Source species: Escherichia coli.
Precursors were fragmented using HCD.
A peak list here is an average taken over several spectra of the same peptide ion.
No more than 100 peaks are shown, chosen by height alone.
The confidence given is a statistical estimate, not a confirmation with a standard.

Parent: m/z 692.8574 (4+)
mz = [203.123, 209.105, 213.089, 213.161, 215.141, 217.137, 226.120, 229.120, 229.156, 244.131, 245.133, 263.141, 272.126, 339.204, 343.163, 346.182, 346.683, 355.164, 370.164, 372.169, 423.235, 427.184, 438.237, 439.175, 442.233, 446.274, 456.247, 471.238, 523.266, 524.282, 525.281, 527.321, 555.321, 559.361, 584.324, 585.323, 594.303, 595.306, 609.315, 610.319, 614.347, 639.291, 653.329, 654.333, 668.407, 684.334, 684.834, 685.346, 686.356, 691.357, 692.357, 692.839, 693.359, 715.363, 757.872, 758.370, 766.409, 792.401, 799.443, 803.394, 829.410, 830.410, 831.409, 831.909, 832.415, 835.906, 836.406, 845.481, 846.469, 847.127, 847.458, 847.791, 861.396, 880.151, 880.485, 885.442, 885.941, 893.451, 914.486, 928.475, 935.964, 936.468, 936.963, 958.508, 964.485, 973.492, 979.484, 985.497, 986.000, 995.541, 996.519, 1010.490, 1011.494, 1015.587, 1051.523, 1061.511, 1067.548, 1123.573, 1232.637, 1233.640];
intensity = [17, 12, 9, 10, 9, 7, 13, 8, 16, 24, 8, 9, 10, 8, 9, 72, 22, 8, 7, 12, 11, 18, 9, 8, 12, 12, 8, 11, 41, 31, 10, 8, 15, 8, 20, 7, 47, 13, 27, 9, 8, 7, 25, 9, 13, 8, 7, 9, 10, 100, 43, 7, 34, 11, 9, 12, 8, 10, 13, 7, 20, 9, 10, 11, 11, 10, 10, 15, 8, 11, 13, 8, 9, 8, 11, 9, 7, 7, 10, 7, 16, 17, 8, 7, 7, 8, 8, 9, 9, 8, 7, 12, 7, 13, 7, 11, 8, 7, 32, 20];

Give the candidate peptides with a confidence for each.
IGIGDVLMVTVWDHPELTTPAGQYR
Est. probability: 0.99

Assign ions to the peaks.
523.266 is y4 | 594.303 is y5 | 346.182 is y6²⁺ | 792.401 is y7 | 893.451 is y8 | 1232.637 is y11 | 685.346 is y12²⁺ | 835.906 is y14²⁺ | 885.442 is y15²⁺ | 935.964 is y16²⁺ | 985.497 is y17²⁺ | 456.247 is b5 | 555.321 is b6 | 668.407 is b7 | 799.443 is b8 | 1123.573 is b21²⁺ | 438.237 is b5-H2O | 527.321 is a6 | 226.120 is internal-PAG | 272.126 is internal-GDV | 343.163 is internal-GIGD | 439.175 is internal-WDH | 346.683 is y6²⁺+i | 595.306 is y5+i | 836.406 is y14²⁺+i | 885.941 is y15²⁺+i | 936.468 is y16²⁺+i | 936.963 is y16²⁺+2i | 986.000 is y17²⁺+i | 1233.640 is y11+i

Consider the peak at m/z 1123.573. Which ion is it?
At m/z 1123.573 the ion is b21²⁺, which denotes the first 21 residues (IGIGDVLMVTVWDHPELTTPA), charge 2+.

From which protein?
Putative polysaccharide export protein GfcE (gfcE, P0A932), residues 87 to 111.